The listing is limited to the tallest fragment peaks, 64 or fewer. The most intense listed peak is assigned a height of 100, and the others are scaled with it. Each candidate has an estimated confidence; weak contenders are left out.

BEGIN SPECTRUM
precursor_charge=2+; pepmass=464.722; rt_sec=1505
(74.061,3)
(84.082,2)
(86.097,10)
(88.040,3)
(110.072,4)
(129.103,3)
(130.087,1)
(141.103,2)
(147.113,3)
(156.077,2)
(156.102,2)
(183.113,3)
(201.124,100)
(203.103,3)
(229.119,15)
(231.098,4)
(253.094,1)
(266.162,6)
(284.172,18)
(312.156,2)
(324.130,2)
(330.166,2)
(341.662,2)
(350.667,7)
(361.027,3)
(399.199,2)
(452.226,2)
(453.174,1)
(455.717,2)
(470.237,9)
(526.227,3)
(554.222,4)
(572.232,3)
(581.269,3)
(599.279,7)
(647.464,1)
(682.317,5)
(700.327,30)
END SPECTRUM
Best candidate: DITEADHK
Posterior probability: 99%
Runners-up: n/a
Modified residues: none
Elemental formula: C38H61N11O16
Theoretical neutral mass: 927.4298 Da
Matched intensity: 91%
Bond coverage: 6 of 7
Precursor neutral mass: 927.429 Da
Specificity: one end was not made by the enzyme
Peak annotations: 201.124 (a2) | 700.327 (y6) | 284.172 (y2) | 229.119 (b2) | 86.097 (imm. L/I) | 470.237 (y4) | 599.279 (y5) | 350.667 (y6++) | 266.162 (y2-H2O) | 682.317 (y6-H2O) | 110.072 (imm. H) | 231.098 (internal-TE) | 203.103 (internal-TE-CO) | 147.113 (y1) | 74.061 (imm. T) | 129.103 (y1-H2O) | 581.269 (y5-H2O) | 88.040 (a1) | 452.226 (y4-H2O) | 399.199 (y3) | 330.166 (b3) | 84.082 (imm. K-NH3) | 312.156 (b3-H2O) | 341.662 (y6-H2O++) | 324.130 (internal-ADH) | 455.717 (prec-H2O++) | 253.094 (internal-DH) | 453.174 (internal-EADH) | 130.087 (y1-NH3)

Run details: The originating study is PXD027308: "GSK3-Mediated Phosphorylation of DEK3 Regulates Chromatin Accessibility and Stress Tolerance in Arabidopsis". Source organism: Arabidopsis thaliana. Recorded for this sample: material: seedling nuclei; time: 10 days old; genotype: DEK3-GFP wild type; treatment: GFP immunoprecipitation; extract: anti-GFP pull-down of cross-linked nuclear extract. The proteins underwent trypsin digestion. Spectra from Q Exactive, fragmentation method HCD.